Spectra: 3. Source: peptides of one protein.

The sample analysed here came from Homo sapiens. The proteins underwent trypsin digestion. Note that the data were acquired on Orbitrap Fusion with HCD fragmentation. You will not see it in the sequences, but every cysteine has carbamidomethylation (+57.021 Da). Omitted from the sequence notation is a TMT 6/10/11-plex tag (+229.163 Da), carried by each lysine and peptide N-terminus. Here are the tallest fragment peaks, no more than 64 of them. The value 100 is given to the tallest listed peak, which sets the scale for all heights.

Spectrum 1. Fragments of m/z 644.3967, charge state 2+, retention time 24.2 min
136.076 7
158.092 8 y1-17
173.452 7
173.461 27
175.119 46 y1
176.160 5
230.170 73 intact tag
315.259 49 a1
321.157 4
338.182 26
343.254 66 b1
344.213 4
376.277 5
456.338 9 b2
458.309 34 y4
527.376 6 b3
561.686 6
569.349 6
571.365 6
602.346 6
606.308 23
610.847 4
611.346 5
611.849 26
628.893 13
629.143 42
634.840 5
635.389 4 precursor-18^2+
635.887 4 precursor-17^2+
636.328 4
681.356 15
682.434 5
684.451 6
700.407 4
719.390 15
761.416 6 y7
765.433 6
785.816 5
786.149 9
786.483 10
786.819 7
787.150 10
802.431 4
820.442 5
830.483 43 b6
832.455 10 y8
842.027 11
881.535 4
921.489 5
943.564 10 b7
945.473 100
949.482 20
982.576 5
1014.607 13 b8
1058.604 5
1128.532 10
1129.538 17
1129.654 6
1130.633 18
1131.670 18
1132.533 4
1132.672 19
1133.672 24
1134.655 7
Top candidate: ILATSDIAVR, confident, 99%
Likely also present: NFDLTEYR, charge 2, m/z 643.83; its peaks: y2 338.182, b3 606.308, y5 681.356, b4 719.390, b5 820.442, b6 949.482

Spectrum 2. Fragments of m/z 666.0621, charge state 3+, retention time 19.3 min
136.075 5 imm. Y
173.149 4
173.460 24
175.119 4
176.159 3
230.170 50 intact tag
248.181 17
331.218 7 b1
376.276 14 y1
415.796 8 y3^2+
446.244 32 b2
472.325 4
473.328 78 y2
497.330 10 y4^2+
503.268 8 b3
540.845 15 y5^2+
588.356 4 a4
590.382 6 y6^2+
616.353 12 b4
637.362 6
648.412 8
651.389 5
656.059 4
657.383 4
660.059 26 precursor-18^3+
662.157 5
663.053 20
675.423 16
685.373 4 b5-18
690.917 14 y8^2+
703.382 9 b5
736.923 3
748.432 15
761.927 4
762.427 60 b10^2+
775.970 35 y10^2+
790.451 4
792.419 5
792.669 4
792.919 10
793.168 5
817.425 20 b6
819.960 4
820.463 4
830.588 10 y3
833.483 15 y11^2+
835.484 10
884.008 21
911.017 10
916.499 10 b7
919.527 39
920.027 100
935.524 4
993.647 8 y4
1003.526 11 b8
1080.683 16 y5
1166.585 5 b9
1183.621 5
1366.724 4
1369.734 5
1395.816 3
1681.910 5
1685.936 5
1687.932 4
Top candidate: TDGISNVSYKPK, confident, 99%

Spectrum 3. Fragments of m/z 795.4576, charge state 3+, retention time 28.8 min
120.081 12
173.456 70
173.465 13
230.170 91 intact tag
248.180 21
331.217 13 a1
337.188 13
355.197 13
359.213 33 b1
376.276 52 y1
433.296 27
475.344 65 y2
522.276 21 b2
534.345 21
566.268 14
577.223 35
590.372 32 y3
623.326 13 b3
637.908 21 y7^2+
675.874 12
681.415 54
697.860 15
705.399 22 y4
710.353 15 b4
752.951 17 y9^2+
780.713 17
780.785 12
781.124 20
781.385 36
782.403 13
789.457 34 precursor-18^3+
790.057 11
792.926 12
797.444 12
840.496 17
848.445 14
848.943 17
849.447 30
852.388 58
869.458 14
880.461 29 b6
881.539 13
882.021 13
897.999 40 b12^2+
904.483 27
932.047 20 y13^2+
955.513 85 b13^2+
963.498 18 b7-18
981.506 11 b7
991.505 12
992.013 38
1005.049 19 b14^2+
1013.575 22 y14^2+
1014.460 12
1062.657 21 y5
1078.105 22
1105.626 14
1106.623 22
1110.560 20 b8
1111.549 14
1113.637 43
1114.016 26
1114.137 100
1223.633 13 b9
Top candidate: EYTSAVTELVKDDVK, confident, 99%

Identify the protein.
Dynein axonemal intermediate chain 7 (DNAI7, Q6TDU7).

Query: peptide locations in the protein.
ILATSDIAVR (242-251), EYTSAVTELVKDDVK (272-286), TDGISNVSYKPK (465-476).

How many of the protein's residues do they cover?
Coverage 5% (37/716 residues).